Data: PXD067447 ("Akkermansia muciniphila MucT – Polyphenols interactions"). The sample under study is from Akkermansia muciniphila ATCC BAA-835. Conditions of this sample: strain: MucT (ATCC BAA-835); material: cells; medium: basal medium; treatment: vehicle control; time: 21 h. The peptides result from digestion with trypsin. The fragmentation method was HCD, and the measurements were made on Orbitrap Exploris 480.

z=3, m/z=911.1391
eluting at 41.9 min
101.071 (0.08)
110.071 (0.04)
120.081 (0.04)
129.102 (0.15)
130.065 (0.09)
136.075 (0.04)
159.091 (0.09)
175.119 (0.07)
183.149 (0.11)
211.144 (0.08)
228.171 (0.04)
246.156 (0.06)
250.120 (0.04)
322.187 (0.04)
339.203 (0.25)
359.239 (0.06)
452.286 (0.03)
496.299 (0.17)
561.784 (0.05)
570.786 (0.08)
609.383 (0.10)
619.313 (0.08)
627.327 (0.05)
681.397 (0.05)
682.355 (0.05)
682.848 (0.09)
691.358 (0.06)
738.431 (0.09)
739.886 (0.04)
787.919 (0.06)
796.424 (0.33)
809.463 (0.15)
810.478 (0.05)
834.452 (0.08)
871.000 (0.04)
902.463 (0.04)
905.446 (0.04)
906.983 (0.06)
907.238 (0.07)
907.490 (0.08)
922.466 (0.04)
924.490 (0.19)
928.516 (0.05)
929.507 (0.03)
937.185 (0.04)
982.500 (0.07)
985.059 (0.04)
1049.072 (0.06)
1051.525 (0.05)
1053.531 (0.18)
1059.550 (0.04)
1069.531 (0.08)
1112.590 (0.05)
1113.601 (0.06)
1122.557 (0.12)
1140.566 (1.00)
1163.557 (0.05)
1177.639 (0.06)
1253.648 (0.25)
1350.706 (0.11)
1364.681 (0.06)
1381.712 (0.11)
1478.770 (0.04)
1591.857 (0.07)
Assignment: KLDGGPLDWSAPIQLSEDAEIHLAR, 0.99
Mods: none; Mass error: -0.8 ppm; Intensity explained: 77%; Bond coverage: 18 of 24; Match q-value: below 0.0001; Protein: Arginine--tRNA ligase (argS, B2UPU8); Position in protein: 483-507; Protein's organism: Akkermansia muciniphila; Neutral mass: 2730.395 Da; Order taken from the database: K1-L7
Fragment ions: imm. Q at 101.071, imm. H at 110.071, imm. W at 159.091, y1 at 175.119, internal PL-CO at 183.149, internal PL at 211.144, y2 at 246.156, internal HLA at 322.187, b3-H2O at 339.203, y3 at 359.239, internal PIQL at 452.286, y4 at 496.299, b11-H2O 2+ at 561.784, b11 2+ at 570.786, y5 at 609.383, b12 2+ at 619.313, y11 2+ at 627.327, b7 at 681.397, y12-H2O 2+ at 682.355, y12-NH3 2+ at 682.848, y12 2+ at 691.358, y6 at 738.431, b14 2+ at 739.886, b15-NH3 2+ at 787.919, b8 at 796.424, y7 at 809.463, y8 at 924.490, b9 at 982.500, b10-H2O at 1051.525, y9 at 1053.531, b10 at 1069.531, b11-H2O at 1122.557, b11 at 1140.566, y11 at 1253.648, b13 at 1350.706, y12-NH3 at 1364.681, y12 at 1381.712, b14 at 1478.770, b15 at 1591.857